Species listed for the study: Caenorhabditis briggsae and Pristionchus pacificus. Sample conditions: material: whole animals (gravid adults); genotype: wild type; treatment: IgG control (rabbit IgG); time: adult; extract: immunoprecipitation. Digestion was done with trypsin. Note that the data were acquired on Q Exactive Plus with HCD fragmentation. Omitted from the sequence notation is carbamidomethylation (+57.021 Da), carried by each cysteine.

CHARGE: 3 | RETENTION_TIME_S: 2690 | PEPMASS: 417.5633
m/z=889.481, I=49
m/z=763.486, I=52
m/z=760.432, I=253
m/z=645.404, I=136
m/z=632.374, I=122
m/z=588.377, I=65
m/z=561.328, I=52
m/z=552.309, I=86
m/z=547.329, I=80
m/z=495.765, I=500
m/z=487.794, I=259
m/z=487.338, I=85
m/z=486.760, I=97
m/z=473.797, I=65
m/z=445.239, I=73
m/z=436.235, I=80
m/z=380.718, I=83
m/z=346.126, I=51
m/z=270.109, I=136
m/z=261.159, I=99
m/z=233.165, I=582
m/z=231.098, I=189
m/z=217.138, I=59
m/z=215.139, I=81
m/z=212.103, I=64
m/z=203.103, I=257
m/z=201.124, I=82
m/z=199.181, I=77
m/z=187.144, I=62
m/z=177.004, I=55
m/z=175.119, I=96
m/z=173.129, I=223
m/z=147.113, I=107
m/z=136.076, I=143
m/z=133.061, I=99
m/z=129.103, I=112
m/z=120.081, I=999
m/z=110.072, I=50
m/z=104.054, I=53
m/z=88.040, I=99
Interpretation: FITEDGTALRK
Confidence: confident, 99%
Alternative assignments: none
Modifications: none
Formula: C55H91N15O18
Calculated monoisotopic mass: 1249.6667 Da
Error: +1.1 ppm
Cleavages seen: 8 of 10
Protein: Dehydrogenase (WBGene00105025, A0A2A6C345)
Residues: 884-894
Fragment matches:
imm. D	88.040
imm. F	120.081
y(1)-H2O	129.103
y(1)	147.113
internal-IT-CO	187.144
internal-TE-CO	203.103
internal-IT	215.139
internal-TE	231.098
a(2)	233.165
b(2)	261.159
internal-TED	346.126
y(7)++	380.718
y(8)-H2O++	436.235
y(8)++	445.239
y(9)-H2O++	486.760
y(4)	487.338
y(9)++	495.765
y(10)++	552.309
y(5)	588.377
y(6)	645.404
y(7)	760.432
y(8)	889.481